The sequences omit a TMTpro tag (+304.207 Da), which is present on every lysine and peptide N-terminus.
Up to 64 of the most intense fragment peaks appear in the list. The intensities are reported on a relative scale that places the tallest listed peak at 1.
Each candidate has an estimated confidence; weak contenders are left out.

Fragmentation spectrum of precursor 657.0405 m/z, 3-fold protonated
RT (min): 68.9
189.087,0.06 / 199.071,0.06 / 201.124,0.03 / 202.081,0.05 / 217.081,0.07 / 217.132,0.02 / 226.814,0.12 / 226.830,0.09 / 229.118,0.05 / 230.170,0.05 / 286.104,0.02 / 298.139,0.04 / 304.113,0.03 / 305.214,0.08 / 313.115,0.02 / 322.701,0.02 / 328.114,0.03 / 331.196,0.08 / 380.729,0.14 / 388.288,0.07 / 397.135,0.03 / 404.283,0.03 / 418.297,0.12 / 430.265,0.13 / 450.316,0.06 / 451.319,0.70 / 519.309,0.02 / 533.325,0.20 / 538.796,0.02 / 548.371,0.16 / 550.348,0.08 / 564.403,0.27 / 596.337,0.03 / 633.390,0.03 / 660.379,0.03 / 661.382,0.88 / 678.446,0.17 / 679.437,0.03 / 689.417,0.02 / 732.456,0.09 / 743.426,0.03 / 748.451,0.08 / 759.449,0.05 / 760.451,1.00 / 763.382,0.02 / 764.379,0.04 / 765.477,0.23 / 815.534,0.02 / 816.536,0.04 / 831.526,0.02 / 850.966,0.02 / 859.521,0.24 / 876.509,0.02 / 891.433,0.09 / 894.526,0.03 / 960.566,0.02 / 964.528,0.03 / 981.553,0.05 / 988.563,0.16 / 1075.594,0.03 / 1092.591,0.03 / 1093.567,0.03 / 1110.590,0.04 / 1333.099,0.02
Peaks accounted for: 451.32: y1, 564.40: y2, 678.45: y3, 765.48: y4, 894.53: y5, 981.55: y6, 1110.59: y7, 418.30: b1, 533.33: b2, 661.38: b3, 760.45: b4, 859.52: b5, 988.56: b6, 1075.59: b7, 748.45: y4-NH3, 876.51: y5-H2O, 964.53: y6-NH3, 1092.59: y7-H2O, 1093.57: y7-NH3, 743.43: b4-NH3, 633.39: a3, 732.46: a4, 831.53: a5, 960.57: a6, 189.09: internal ES-CO, 199.07: internal ES-H2O, 201.12: internal VE-CO, 202.08: internal SN, 217.08: internal ES, 229.12: internal VE, 286.10: internal SES-H2O, 304.11: internal SES, 305.21: whole tag
Putative peptide: IDQVVESESNLK 99%
Modified residues: only the fixed ones | Precursor mass error: -1.4 ppm | Intensity explained: 75% | Bonds covered: 11 of 11 | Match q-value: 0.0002 | Neutral mass: 1968.100 Da | Stretches of unproven order: none

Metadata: For digestion, trypsin was used. Instrument of acquisition: Orbitrap Fusion Lumos.